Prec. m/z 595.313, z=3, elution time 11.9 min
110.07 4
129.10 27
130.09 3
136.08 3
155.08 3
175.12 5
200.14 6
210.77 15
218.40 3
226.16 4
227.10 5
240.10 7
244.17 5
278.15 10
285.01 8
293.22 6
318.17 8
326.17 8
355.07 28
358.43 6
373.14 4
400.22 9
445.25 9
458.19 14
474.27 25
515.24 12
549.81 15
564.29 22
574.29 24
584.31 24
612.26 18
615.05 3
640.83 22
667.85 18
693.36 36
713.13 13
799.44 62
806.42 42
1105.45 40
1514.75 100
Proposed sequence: AKEAGEEAAKPVEPVMK
P(correct): 90%
Calculated mass: 1782.9186 Da; Intensity explained: 21%; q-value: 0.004; Protein: Heat shock protein 90C (HSP90C, Q66T67); Precursor neutral mass: 1782.917 Da; Order not fixed by the main ion series: A1-K2, E3-A4, G5-K10, P11-E13, P14-V15, M16-K17
Identified fragments: 129.10 = y1-18 | 130.09 = y1-17 | 200.14 = b2 | 278.15 = y2 | 400.22 = b4 | 474.27 = y4 | 799.44 = y7

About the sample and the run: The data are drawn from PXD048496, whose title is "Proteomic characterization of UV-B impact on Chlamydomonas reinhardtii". The specimen is from Chlamydomonas reinhardtii. Sample conditions: material: cells, membrane-enriched pellet; treatment: UV-B; time: 16 h; medium: High Salt Medium. The digest was prepared with trypsin. The spectra were recorded on Q Exactive HF.